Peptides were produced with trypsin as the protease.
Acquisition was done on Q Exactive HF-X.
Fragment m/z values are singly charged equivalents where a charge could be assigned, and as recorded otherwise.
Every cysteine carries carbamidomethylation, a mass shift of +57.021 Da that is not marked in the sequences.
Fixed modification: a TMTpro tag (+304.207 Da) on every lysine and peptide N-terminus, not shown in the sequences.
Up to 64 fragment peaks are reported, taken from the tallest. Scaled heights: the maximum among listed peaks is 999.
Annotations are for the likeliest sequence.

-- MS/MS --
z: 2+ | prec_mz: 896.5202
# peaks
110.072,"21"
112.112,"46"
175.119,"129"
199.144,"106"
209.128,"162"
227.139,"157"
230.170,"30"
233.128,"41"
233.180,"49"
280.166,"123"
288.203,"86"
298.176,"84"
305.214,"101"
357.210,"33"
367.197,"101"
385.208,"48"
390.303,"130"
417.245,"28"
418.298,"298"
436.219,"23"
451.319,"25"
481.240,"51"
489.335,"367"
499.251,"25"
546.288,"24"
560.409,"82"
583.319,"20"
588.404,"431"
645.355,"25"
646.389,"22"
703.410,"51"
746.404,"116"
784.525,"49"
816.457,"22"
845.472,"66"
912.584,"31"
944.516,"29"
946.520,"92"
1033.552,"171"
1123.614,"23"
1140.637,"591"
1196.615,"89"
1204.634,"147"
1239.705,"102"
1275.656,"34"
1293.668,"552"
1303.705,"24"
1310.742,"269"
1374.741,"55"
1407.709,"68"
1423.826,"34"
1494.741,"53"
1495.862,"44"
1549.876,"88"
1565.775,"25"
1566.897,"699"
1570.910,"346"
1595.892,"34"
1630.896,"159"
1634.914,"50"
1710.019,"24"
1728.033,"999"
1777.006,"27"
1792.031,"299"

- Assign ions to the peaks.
  - y1 +R, 175.119
- y2 +I, 288.203
- y6, 646.389
- y11, 1204.634
- y12 +V, 1303.705
- y13 +A, 1374.741
- b1 +I, 418.298
- b2 +A, 489.335
- b3 +V, 588.404
- b5 +PV, 784.525
- b6 +Q, 912.584
- y8-CH4SO, 816.457
- y9-CH4SO, 944.516
- y11-CH4SO, 1140.637
- y12-CH4SO, 1239.705
- y13-CH4SO, 1310.742
- a1, 390.303
- a3, 560.409
- p, 1792.031
- intact tag, 305.214

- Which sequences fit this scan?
  IAVPVQSM[Oxidation]ASLSIR
Conf.: 0.99

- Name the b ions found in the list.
  b1, b2, b3, b5 and b6.